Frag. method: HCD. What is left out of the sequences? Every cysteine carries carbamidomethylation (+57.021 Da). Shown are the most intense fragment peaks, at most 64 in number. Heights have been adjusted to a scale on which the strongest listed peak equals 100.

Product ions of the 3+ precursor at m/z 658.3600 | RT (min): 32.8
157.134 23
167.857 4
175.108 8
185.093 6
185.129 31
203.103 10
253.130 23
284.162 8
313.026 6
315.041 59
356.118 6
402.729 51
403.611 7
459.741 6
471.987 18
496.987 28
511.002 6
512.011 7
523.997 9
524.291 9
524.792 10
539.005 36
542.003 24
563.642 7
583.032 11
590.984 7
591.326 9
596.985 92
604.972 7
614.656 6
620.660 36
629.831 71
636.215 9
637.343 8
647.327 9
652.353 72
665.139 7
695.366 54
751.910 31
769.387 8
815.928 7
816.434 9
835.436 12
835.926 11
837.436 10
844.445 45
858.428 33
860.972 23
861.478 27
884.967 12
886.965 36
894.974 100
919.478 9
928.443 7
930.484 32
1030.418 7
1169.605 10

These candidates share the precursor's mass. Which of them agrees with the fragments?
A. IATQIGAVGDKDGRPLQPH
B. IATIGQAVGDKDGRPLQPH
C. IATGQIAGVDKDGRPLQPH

C
Tally of matched b and y ions: 12 for A, 12 for B and 14 for C.

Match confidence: 0.99
Identified fragments: 157.13 [a2], 185.13 [b2], 253.13 [y2], 402.73 [y7 2+], 524.29 [y9 2+], 524.79 [y9 2+ M+1], 591.33 [y5], 596.99 [y17 3+], 620.66 [y18 3+], 652.35 [precursor-H2O 3+], 695.37 [y13 2+], 751.91 [y14 2+], 815.93 [y15 2+], 816.43 [y15 2+ M+1], 835.44 [y16-H2O 2+], 835.93 [y16-NH3 2+], 844.45 [y16 2+], 860.97 [b17 2+], 861.48 [b17 2+ M+1], 894.97 [y17 2+], 919.48 [y8], 930.48 [y18 2+], 1169.61 [b12]